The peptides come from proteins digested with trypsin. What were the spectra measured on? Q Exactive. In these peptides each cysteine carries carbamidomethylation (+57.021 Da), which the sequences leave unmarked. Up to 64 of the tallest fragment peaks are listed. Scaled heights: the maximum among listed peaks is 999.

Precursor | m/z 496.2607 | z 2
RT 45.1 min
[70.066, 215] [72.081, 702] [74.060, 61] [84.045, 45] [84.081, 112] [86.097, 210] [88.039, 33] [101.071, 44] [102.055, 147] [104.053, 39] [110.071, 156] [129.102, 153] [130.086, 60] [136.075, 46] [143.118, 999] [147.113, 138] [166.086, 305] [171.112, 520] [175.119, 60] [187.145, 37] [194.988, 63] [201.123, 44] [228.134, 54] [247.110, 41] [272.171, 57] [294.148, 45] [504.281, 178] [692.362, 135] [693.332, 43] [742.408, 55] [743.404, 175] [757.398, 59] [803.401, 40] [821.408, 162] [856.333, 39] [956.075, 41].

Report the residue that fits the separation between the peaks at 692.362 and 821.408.
The observed gap, 129.046, agrees with the residue mass of glutamate (E), 129.043.

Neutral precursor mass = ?
Applying (m/z − 1.00728) × 2 yields 990.507 Da.

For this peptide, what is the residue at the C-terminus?
K = lysine.

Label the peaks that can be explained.
a2 (143.118); immonium V (72.081); b2 (171.112); immonium P (70.066); immonium L/I (86.097); y4 (504.281); y7 (821.408); y1-H2O (129.102); immonium E (102.055); y1 (147.113); y6 (692.362); immonium K-NH3 (84.081); immonium T (74.060); y1-NH3 (130.086); immonium E-H2O (84.045); y2 (294.148); y7-H2O (803.401); immonium M (104.053)

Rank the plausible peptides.
#1 AVESTPLM[Oxidation]K: 99%

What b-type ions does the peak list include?
b2.

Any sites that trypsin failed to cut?
No missed cleavages.

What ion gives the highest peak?
The annotation at m/z 143.118 is a2, which stands for the first 2 residues (AV), charge 1+, minus CO.